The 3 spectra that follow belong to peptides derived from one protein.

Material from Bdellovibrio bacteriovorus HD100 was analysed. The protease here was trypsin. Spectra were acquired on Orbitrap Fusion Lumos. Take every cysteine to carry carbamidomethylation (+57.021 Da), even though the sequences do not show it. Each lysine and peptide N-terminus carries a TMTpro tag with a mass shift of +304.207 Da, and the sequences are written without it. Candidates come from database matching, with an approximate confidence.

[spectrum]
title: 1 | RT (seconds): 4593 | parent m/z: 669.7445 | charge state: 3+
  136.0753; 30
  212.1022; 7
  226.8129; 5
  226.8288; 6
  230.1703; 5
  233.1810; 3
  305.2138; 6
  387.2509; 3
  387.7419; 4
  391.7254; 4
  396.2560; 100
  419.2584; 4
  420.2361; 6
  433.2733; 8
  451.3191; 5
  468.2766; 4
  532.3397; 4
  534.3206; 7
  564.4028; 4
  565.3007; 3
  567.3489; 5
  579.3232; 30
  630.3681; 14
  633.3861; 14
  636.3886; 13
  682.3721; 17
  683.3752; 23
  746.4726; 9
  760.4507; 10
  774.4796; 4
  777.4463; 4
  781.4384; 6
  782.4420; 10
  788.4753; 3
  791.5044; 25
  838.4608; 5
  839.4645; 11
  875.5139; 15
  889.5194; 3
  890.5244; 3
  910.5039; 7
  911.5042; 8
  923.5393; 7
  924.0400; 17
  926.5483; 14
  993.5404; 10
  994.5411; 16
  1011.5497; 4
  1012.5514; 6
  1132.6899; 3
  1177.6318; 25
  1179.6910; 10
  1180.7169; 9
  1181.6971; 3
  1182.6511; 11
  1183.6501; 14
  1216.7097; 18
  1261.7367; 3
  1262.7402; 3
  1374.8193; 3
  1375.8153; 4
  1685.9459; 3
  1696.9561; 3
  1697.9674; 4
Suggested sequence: QTVLEIIDPSKR
Conf.: 90%
Identified fragments:
ion	m/z
y_4	791.5044
y_4 2+	396.2560
y_7	1132.6899
y_8	1261.7367
y_9	1374.8193
b_1	433.2733
b_2	534.3206
b_3	633.3861
b_4	746.4726
b_5	875.5139
b_8	1216.7097
y_4-NH3	774.4796
y_4-H2O 2+	387.2509
y_4-NH3 2+	387.7419
whole tag	305.2138
y_8 iso1	1262.7402
y_9 iso1	1375.8153

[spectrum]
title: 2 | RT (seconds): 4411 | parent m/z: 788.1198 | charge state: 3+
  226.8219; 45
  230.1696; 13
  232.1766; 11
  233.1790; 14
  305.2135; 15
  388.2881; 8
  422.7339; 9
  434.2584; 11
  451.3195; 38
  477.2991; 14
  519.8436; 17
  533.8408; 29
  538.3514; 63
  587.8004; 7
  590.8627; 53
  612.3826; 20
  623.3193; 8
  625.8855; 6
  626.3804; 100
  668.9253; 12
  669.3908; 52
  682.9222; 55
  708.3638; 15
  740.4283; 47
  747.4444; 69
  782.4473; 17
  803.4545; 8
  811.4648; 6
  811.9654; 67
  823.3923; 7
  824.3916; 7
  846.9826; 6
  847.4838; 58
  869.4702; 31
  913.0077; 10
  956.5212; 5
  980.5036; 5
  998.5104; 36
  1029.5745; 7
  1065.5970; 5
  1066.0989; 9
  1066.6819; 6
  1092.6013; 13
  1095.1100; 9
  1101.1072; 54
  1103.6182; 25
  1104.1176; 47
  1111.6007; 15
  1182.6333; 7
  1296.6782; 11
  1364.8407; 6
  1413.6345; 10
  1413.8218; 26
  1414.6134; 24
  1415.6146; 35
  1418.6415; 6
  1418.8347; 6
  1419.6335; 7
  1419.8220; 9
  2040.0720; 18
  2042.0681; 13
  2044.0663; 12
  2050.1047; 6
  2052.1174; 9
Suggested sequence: EKSINALEEAMSK
Conf.: 99%
Identified fragments:
ion	m/z
y_1	451.3195
y_2	538.3514
y_3	669.3908
y_4	740.4283
y_5	869.4702
y_6	998.5104
y_7	1111.6007
y_8	1182.6333
y_9	1296.6782
b_1	434.2584
b_3 2+	477.2991
b_4	1066.6819
b_4 2+	533.8408
b_5 2+	590.8627
b_6 2+	626.3804
b_7	1364.8407
b_7 2+	682.9222
b_8 2+	747.4444
b_9 2+	811.9654
b_10 2+	847.4838
b_11 2+	913.0077
b_12 2+	956.5212
y_6-H2O	980.5036
b_9-NH3 2+	803.4545
precursor-NH3 3+	782.4473
whole tag	305.2135

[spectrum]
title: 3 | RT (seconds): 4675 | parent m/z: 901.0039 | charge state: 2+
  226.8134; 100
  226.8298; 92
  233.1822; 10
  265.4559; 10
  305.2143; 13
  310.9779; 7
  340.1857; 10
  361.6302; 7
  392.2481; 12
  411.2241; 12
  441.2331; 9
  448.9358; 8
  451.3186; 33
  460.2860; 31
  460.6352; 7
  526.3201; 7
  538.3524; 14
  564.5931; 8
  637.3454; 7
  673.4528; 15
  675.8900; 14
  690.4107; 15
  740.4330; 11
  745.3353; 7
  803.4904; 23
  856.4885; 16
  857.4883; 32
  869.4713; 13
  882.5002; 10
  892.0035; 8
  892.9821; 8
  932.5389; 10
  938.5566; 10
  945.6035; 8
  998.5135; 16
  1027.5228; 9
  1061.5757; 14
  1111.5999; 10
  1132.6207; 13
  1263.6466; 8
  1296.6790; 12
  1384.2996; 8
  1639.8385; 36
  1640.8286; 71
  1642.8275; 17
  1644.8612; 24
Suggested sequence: SINALEEAMSK
Conf.: 99%
Identified fragments:
ion	m/z
y_1	451.3186
y_2	538.3524
y_4	740.4330
y_5	869.4713
y_6	998.5135
y_7	1111.5999
y_9	1296.6790
b_1	392.2481
b_4	690.4107
b_5	803.4904
b_6	932.5389
b_7	1061.5757
b_8	1132.6207
b_9	1263.6466
precursor-H2O 2+	892.0035
whole tag	305.2143

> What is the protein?
Lon protease (lon, Q6MH16).

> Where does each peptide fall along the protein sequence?
EKSINALEEAMSK (32-44), SINALEEAMSK (34-44), QTVLEIIDPSKR (179-190).

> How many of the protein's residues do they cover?
25 out of 831 residues (3%).